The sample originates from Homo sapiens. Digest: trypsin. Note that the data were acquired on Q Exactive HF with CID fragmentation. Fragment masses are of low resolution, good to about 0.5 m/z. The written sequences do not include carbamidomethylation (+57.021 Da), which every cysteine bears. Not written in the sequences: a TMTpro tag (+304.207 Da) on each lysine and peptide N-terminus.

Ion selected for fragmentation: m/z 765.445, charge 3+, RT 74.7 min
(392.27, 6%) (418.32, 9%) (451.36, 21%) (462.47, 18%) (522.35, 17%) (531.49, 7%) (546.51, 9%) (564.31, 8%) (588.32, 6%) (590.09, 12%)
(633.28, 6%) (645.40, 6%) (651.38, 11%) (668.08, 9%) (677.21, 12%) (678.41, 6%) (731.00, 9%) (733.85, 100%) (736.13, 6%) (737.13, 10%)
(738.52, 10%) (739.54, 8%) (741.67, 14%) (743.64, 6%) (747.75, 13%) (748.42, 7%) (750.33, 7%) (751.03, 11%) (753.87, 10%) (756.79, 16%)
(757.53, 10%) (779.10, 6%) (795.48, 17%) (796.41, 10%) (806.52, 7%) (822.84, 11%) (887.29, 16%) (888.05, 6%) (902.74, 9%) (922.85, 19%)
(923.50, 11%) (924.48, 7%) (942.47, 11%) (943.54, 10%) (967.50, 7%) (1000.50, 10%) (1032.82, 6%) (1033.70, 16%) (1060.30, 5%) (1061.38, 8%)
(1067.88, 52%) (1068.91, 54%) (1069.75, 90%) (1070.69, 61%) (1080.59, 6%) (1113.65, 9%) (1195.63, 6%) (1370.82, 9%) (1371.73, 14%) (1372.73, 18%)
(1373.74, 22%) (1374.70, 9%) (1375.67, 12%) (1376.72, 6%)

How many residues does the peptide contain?
Length: 14 residues.

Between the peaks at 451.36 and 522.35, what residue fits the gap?
The interval measures 70.99 and matches alanine (A), residue mass 71.04.

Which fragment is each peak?
451.36 y1 +K, 522.35 y2 +A, 651.38 y3 +E, 738.52 y4 +S, 795.48 y5 +G, 942.47 y6 +F, 1371.73 y11, 902.74 y12^2 +K, 392.27 b1 +S, 923.50 b3 +VK, 462.47 b3^2, 546.51 b5^2 +PA, 590.09 b6^2 +S, 750.33 b9^2 +SSF, 779.10 b10^2 +G, 822.84 b11^2 +S, 887.29 b12^2 +E, 922.85 b13^2 +A, 668.08 b8-H2O^2, 741.67 b9-H2O^2, 677.21 b8^2 or y11-H2O^2, 796.41 y5 M+1

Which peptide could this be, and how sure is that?
1. SVKPASSSFGSEAK	secure

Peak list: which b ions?
b1, b3, b5, b6, b9, b10, b11, b12 and b13.